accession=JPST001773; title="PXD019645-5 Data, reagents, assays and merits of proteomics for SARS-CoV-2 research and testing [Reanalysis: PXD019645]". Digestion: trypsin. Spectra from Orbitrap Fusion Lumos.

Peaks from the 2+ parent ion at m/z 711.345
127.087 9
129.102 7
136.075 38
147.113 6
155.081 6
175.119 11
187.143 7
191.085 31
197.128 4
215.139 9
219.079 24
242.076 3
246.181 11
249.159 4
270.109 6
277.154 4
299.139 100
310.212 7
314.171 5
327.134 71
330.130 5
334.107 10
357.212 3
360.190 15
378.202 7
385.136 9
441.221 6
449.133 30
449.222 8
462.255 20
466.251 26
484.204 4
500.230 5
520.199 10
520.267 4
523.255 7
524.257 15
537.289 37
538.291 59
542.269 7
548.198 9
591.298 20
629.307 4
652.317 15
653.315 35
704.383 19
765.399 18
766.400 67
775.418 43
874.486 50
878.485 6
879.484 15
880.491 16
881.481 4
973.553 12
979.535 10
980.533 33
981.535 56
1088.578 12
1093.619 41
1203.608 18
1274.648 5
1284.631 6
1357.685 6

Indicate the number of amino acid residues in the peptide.
Peptide length = 13 residues.

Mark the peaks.
147.11 y1 +K
246.18 y2 +V
462.26 y4 +SE
591.30 y5 +E
704.38 y6 +I
775.42 y7 +A
874.49 y8 +V
973.55 y9 +V
1088.58 y10 +D
1203.61 y11 +D
1274.65 y12 +A
219.08 b2 +M[Oxidation]A
334.11 b3 +D
449.13 b4 +D
548.20 b5 +V
129.10 y1-H2O
357.21 y3-H2O
629.31 y12-NH3++
155.08 b2-CH4SO
270.11 b3-CH4SO
385.14 b4-CH4SO
484.20 b5-CH4SO
191.09 a2
314.17 internal DVV
330.13 internal DDV

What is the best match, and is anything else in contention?
M[Oxidation]ADDVVAIESEVK (confidence 99%)

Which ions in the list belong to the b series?
b2, b3, b4 and b5.

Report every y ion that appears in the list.
y1, y2, y4, y5, y6, y7, y8, y9, y10, y11 and y12.

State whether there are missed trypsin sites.
Zero missed sites.